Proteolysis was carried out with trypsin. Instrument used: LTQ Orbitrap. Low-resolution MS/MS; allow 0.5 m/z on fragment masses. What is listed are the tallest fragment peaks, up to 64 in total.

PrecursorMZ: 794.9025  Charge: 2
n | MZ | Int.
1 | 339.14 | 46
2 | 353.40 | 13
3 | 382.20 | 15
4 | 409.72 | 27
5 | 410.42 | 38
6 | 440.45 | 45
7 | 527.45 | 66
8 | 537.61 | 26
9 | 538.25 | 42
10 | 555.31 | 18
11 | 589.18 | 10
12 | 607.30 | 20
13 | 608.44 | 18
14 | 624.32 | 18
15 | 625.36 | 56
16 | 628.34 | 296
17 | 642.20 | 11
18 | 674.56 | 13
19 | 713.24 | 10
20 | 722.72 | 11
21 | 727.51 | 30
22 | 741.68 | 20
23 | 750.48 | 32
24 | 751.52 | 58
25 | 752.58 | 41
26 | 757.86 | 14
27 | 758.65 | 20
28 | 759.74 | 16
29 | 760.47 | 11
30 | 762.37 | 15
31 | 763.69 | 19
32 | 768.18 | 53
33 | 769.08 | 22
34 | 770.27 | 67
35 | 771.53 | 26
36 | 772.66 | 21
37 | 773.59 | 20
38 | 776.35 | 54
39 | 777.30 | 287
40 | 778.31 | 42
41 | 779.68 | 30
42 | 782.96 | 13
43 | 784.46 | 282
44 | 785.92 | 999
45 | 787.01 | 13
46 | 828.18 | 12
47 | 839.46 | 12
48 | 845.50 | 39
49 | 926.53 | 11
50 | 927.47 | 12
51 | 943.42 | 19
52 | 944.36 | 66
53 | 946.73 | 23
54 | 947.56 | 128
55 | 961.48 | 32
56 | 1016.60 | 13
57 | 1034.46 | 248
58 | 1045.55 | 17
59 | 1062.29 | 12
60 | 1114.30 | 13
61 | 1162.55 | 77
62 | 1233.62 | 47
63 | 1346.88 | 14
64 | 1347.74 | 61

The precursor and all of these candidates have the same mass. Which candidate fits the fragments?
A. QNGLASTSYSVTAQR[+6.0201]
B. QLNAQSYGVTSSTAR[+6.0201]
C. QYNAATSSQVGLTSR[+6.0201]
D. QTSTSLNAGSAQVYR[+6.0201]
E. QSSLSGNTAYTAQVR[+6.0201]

B, namely QLNAQSYGVTSSTAR[+6.0201]. Count of matched b and y ions: 3 for A, 16 for B, 0 for C, 3 for D and 1 for E.

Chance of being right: 99%
Identified fragments: 339.14 = b3-NH3, 410.42 = b4-NH3, 440.45 = y4, 538.25 = b5-NH3, 625.36 = b6-NH3, 628.34 = y6, 727.51 = y7, 777.30 = a7, 784.46 = y8, 785.92 = precursor-H2O++, 845.50 = b8-NH3, 944.36 = b9-NH3, 947.56 = y9, 961.48 = b9, 1034.46 = y10, 1162.55 = y11, 1233.62 = y12, 1347.74 = y13